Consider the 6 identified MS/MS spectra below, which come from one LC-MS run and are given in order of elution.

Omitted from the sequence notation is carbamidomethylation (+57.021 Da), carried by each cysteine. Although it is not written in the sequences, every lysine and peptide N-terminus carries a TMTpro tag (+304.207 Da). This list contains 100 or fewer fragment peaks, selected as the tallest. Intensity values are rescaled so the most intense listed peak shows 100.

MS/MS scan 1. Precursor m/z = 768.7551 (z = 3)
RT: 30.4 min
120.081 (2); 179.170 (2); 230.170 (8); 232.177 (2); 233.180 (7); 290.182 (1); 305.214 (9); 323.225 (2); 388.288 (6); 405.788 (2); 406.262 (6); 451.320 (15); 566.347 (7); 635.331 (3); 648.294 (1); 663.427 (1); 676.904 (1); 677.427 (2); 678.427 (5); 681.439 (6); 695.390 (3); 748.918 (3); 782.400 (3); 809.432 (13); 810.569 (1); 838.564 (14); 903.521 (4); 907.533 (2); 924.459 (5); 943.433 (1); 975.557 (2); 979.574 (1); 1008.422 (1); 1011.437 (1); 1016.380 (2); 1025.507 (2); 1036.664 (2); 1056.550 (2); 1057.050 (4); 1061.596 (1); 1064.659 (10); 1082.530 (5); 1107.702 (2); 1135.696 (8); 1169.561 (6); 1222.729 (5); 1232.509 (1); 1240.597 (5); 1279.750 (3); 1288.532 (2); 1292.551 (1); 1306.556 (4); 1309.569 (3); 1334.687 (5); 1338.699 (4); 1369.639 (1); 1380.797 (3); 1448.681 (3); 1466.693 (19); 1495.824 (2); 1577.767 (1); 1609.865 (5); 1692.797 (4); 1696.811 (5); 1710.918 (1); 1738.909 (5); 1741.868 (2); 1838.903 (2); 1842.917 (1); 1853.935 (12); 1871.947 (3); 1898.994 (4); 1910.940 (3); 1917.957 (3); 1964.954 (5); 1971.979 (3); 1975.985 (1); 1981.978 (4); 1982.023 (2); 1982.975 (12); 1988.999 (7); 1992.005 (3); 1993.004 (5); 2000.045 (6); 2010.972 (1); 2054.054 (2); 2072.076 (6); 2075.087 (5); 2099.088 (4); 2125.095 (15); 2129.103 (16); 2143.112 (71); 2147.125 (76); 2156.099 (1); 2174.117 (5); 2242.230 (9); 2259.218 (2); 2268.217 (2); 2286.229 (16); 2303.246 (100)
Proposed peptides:
1. TKPEASGTDNEDK (99%)
Fragment ions:
451.320 → y1+
566.347 → y2+
695.390 → y3+
809.432 → y4+
924.459 → y5+
1025.507 → y6+
1082.530 → y7+
1169.561 → y8+
1240.597 → y9+
1369.639 → y10+
1466.693 → y11+
1898.994 → y12+
406.262 → b1+
838.564 → b2+
1064.659 → b4+
1135.696 → b5+
1222.729 → b6+
1279.750 → b7+
1380.797 → b8+
1495.824 → b9+
1609.865 → b10+
1738.909 → b11+
1853.935 → b12+
1448.681 → y11-H2O+
810.569 → a2+
1036.664 → a4+
1107.702 → a5+
1710.918 → a11+
305.214 → cleaved tag

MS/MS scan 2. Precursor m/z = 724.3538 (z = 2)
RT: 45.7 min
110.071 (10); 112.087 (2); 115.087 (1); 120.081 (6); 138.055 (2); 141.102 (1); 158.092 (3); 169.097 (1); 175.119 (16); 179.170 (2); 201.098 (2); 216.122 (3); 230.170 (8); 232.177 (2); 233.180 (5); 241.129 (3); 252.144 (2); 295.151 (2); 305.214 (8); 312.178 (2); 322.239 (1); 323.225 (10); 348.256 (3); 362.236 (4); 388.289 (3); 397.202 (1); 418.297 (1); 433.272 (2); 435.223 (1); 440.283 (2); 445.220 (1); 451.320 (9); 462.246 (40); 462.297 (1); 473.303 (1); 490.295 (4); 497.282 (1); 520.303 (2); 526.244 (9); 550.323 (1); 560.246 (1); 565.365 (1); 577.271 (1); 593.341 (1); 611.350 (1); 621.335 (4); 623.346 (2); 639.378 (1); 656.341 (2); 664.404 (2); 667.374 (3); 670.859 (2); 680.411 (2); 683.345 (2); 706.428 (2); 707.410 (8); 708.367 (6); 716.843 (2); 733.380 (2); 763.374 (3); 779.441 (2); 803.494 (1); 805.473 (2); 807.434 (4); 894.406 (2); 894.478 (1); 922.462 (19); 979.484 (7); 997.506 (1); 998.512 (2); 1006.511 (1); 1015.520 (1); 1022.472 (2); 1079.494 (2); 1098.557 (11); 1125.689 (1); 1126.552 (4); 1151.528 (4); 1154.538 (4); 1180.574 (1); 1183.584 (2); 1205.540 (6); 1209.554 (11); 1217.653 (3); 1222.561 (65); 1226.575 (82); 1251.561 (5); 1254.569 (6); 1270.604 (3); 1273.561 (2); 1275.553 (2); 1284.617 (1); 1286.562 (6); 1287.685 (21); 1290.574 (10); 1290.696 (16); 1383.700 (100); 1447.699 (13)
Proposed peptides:
1. GQMSVDGFM[Oxidation]R (90%)
Fragment ions:
175.119 → y1+
526.244 → y4+
362.236 → b1+
490.295 → b2+
621.335 → b3+
708.367 → b4+
807.434 → b5+
922.462 → b6+
979.484 → b7+
1126.552 → b8+
158.092 → y1-NH3+
462.246 → y4-CH4SO+
577.271 → y5-CH4SO+
763.374 → y7-CH4SO+
1022.472 → y9-CH4SO+
462.297 → a2+
593.341 → a3+
779.441 → a5+
1098.557 → a8+
1447.699 → precursor+
112.087 → imm. R-NH3
120.081 → imm. F
305.214 → cleaved tag

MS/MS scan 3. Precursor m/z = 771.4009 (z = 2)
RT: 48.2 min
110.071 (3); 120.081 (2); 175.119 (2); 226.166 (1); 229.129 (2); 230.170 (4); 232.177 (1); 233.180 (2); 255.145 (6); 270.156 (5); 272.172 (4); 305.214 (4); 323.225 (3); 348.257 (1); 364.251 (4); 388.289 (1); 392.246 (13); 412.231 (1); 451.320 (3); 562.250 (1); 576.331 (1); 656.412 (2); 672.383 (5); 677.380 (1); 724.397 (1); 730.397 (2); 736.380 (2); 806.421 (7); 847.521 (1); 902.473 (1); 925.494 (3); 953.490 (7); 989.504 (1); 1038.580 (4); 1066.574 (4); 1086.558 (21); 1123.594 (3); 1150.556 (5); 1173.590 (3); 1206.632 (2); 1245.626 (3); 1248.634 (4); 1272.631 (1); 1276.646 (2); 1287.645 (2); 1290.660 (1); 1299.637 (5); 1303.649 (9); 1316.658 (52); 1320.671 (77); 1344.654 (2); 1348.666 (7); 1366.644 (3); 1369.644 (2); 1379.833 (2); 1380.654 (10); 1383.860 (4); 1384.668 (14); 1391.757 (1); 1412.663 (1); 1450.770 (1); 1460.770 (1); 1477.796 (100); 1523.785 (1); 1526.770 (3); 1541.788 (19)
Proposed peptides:
1. SPSTEFIGM[Oxidation]PR (90%)
Fragment ions:
175.119 → y1+
272.172 → y2+
736.380 → y6+
1150.556 → y10+
392.246 → b1+
576.331 → b3+
677.380 → b4+
806.421 → b5+
953.490 → b6+
1066.574 → b7+
1123.594 → b8+
255.145 → y2-NH3+
412.231 → y4-CH4SO+
672.383 → y6-CH4SO+
902.473 → y8-CH4SO+
989.504 → y9-CH4SO+
1086.558 → y10-CH4SO+
1206.632 → b9-CH4SO+
364.251 → a1+
925.494 → a6+
1038.580 → a7+
1541.788 → precursor+
120.081 → imm. F
305.214 → cleaved tag

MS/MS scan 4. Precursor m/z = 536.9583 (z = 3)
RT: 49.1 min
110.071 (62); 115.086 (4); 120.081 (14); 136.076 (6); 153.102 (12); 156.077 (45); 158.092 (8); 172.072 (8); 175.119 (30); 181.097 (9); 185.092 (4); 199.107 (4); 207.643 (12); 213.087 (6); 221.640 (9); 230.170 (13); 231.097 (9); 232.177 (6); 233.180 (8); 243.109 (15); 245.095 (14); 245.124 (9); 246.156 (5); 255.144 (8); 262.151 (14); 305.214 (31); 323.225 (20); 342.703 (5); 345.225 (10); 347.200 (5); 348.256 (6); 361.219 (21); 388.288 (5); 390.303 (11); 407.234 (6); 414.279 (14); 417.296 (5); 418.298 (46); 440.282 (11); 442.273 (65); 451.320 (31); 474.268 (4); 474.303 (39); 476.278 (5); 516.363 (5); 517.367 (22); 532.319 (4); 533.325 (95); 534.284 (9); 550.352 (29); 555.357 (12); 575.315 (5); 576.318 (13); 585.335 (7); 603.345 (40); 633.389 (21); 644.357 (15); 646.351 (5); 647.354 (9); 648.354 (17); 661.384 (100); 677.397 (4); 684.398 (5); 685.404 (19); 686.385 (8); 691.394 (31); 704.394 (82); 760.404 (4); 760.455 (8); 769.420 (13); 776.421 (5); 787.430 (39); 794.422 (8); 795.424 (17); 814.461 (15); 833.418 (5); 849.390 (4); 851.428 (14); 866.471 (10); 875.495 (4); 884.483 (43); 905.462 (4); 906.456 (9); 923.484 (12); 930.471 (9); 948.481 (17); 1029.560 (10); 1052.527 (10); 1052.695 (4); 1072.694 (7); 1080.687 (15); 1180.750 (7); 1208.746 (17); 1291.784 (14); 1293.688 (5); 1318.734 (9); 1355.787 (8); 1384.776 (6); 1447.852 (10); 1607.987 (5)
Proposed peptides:
1. LDQPM[Oxidation]TEIVSR (99%)
Fragment ions:
175.119 → y1+
262.151 → y2+
361.219 → y3+
474.303 → y4+
603.345 → y5+
704.394 → y6+
851.428 → y7+
948.481 → y8+
418.298 → b1+
533.325 → b2+
661.384 → b3+
158.092 → y1-NH3+
245.124 → y2-NH3+
585.335 → y5-H2O+
686.385 → y6-H2O+
787.430 → y7-CH4SO+
833.418 → y7-H2O+
884.483 → y8-CH4SO+
930.471 → y8-H2O+
644.357 → b3-NH3+
390.303 → a1+
633.389 → a3+
305.214 → cleaved tag
Apparently also in the isolation window: HLEQFATEGLR [z=3] - y3+ 345.225, y4+ 474.268, b2+ 555.357, y5+ 575.315, y6+ 646.351, b3+ 684.398

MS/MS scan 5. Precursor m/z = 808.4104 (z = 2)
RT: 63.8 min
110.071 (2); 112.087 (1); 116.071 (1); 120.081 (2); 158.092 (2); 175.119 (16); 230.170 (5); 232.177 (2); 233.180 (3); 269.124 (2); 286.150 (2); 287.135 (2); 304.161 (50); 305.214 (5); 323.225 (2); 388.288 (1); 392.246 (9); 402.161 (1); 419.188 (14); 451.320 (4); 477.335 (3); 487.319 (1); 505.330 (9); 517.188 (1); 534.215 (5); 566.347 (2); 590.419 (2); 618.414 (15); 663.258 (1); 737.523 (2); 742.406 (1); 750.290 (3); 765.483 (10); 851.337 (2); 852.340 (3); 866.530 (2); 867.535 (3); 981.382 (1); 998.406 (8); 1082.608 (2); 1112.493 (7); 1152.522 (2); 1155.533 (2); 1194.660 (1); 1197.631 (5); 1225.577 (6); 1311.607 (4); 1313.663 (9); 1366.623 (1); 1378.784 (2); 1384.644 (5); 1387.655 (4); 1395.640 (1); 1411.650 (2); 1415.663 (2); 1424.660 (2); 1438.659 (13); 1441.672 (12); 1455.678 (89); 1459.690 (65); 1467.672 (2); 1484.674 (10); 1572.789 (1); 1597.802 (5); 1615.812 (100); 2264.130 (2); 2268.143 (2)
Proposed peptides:
1. SLLFTSEDDER (99%)
Fragment ions:
175.119 → y1+
304.161 → y2+
419.188 → y3+
534.215 → y4+
663.258 → y5+
750.290 → y6+
851.337 → y7+
998.406 → y8+
392.246 → b1+
505.330 → b2+
618.414 → b3+
765.483 → b4+
866.530 → b5+
1082.608 → b7+
1197.631 → b8+
158.092 → y1-NH3+
286.150 → y2-H2O+
287.135 → y2-NH3+
402.161 → y3-NH3+
517.188 → y4-NH3+
981.382 → y8-NH3+
487.319 → b2-H2O+
477.335 → a2+
590.419 → a3+
1615.812 → precursor+
112.087 → imm. R-NH3
120.081 → imm. F
305.214 → cleaved tag
852.340 → y7+ 13C

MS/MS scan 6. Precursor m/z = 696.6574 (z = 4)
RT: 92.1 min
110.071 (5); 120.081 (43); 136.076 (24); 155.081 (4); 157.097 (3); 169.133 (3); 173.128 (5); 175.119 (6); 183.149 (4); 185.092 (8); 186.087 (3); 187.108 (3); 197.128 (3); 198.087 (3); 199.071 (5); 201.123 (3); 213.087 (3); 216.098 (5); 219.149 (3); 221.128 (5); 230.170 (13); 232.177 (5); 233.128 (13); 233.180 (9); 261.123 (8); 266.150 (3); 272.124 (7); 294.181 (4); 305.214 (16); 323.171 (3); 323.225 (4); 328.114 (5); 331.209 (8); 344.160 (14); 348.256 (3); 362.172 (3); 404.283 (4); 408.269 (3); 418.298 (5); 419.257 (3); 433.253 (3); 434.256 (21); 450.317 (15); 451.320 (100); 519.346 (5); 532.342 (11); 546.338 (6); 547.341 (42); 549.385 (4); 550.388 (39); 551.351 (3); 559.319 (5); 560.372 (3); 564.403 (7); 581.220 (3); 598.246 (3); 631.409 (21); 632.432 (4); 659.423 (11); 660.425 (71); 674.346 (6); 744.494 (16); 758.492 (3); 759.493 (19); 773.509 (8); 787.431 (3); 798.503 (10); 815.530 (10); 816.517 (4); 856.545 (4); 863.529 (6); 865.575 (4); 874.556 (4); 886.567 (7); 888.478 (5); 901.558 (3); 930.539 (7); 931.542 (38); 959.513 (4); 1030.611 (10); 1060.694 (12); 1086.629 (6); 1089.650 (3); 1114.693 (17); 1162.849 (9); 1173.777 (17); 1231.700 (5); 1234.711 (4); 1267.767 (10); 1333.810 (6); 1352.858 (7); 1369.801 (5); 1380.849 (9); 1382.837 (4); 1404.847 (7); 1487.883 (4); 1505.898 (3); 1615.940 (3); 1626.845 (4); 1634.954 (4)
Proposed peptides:
1. ELIITAGGENVPPVPIEEAVK (90%)
Fragment ions:
451.320 → y1+
550.388 → y2+
1089.650 → y7+
434.256 → b1+
547.341 → b2+
660.425 → b3+
773.509 → b4+
874.556 → b5+
1267.767 → y9-H2O+
856.545 → b5-H2O+
519.346 → a2+
632.432 → a3+
186.087 → internal-AGG
294.181 → internal-VPP
305.214 → cleaved tag

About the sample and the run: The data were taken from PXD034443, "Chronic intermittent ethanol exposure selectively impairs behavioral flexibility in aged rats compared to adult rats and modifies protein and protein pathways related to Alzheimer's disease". Biological source: Rattus norvegicus. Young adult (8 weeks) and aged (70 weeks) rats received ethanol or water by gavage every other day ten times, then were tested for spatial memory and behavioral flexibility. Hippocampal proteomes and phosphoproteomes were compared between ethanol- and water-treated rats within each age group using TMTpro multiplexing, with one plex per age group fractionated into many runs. Recorded for this sample: material: hippocampus; time: aged (70 weeks old at start); tmt mix: ethanol gavage and water gavage rats; fraction: 22. Digest: trypsin. Spectra from Q Exactive HF.